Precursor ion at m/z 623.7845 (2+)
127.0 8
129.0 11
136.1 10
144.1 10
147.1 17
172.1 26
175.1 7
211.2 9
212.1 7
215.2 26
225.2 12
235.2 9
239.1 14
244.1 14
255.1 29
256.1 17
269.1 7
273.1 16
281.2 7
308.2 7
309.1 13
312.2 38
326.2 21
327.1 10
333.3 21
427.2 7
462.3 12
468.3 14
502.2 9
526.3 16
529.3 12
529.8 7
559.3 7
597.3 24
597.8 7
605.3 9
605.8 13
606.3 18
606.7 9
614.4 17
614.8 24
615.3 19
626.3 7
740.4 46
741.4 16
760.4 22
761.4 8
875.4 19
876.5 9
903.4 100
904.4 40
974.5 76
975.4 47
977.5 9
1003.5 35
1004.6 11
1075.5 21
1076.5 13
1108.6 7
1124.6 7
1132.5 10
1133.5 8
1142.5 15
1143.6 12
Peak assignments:
129.0 → y1-H2O
136.1 → imm Y
144.1 → a2
147.1 → y1
172.1 → b2
255.1 → b3-H2O
273.1 → b3
326.2 → b4-H2O
333.3 → y3
462.3 → y4
605.3 → b6-NH3
614.8 → prec-H2O 2+
740.4 → y6
741.4 → y6 isotope
903.4 → y7
904.4 → y7 isotope
974.5 → y8
975.4 → y8 isotope
1075.5 → y9
1076.5 → y9 isotope
1132.5 → y10
1133.5 → y10 isotope
Best match: NGTAYDYESVK (secure)
Share of listed intensity explained: 52% | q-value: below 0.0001 | Protein match: Uncharacterized protein (Nmar_0775, A9A5G0) | Species: Nitrosopumilus maritimus | Observed mass: 1245.554 Da

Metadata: The biological source of the sample is Nitrosopumilus maritimus SCM1. Sample conditions: strain: SCM1; material: whole cells; medium: trace metal clean medium with 1 mM ammonia. The digesting enzyme was trypsin. Measured on Orbitrap Fusion. Expect fragment mass errors of up to 0.5 m/z.